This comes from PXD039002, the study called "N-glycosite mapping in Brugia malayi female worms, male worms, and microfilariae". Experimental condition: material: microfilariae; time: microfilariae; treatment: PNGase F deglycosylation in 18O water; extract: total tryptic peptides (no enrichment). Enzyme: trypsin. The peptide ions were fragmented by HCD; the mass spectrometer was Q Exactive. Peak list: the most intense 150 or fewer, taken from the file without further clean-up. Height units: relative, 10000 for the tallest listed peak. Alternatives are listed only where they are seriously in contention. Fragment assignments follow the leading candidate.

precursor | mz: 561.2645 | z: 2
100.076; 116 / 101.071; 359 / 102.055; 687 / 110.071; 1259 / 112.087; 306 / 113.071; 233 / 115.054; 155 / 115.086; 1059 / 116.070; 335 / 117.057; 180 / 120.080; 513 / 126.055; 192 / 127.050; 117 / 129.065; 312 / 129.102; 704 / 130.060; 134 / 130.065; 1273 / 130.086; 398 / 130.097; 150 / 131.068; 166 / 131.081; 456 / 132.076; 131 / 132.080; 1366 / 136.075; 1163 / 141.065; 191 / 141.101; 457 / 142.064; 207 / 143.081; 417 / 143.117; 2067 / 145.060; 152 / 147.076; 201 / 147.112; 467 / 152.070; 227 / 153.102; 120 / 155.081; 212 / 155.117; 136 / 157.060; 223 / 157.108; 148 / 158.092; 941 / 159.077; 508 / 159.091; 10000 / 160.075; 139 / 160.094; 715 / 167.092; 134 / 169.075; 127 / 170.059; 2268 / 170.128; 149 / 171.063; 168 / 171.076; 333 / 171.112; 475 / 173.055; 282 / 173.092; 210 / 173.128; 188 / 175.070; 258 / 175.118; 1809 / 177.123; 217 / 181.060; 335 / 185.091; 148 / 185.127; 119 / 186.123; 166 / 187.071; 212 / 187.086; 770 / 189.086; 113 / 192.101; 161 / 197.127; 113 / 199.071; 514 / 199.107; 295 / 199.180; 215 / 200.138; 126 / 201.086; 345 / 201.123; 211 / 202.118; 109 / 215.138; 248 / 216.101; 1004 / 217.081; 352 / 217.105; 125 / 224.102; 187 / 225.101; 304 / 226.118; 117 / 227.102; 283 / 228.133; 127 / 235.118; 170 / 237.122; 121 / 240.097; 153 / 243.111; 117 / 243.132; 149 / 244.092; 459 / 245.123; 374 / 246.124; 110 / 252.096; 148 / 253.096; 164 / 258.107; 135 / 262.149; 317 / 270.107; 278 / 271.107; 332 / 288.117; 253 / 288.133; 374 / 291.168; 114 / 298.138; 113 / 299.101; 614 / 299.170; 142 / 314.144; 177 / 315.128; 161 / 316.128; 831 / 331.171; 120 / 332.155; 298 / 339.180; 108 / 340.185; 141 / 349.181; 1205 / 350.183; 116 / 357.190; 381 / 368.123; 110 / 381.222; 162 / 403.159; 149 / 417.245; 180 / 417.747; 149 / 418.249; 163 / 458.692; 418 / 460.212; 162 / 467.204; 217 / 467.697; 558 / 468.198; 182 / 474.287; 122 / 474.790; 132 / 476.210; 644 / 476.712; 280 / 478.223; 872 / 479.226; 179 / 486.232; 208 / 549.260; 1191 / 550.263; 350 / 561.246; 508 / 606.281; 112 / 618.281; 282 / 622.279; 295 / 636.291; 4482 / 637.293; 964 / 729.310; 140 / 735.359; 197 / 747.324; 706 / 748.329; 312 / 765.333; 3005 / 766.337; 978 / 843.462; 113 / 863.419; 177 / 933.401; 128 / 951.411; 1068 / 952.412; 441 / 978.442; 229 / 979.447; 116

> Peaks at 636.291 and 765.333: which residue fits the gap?
It works out to 129.042, which fits glutamate (E) (residue mass 129.043).

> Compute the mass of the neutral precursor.
Evaluating 2 × (m/z − 1.00728) gives 1120.514 Da.

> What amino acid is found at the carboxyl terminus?
Arginine (R)

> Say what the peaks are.
y(1) at 175.118, y(2) at 262.149, y(3) at 349.181, y(4) at 478.223, y(5) at 549.260, y(6) at 636.291, y(7) at 765.333, y(8) at 951.411, y(8)²⁺ at 476.210, b(2) at 171.112, b(3) at 357.190, b(4) at 486.232, y(1)-H2O at 157.108, y(1)-NH3 at 158.092, y(2)-NH3 at 245.123, y(3)-H2O at 331.171, y(3)-NH3 at 332.155, y(4)-H2O at 460.212, y(6)-H2O at 618.281, y(7)-H2O at 747.324, y(8)-H2O at 933.401, y(8)-H2O²⁺ at 467.204, y(8)-NH3²⁺ at 467.697, b(2)-H2O at 153.102, b(3)-H2O at 339.180, a(2) at 143.117, int SA-CO at 131.081, int SA-H2O at 141.065, int SS-CO at 147.076, int SS-H2O at 157.060, int SA at 159.077, int AE-CO at 173.092, int SS at 175.070, int ES-CO at 189.086, int ES-H2O at 199.071, int AE at 201.086, int ES at 217.081, int ESA-H2O at 270.107, int ESA at 288.117, int WE-CO at 288.133, int WE at 316.128, int WES at 403.159, imm. E at 102.055, imm. R-NH3 at 112.087, imm. W at 159.091, imm. W M+1 at 160.094, y(2)-NH3 M+1 at 246.124, y(3) M+1 at 350.183, y(8)-NH3²⁺ M+1 at 468.198, y(8)²⁺ M+1 at 476.712, y(4) M+1 at 479.226, y(5) M+1 at 550.263, y(6) M+1 at 637.293, y(7)-H2O M+1 at 748.329, y(7) M+1 at 766.337, y(8) M+1 at 952.412

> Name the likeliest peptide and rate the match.
GLWESAESSR (prob. 0.99)

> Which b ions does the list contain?
b2, b3 and b4.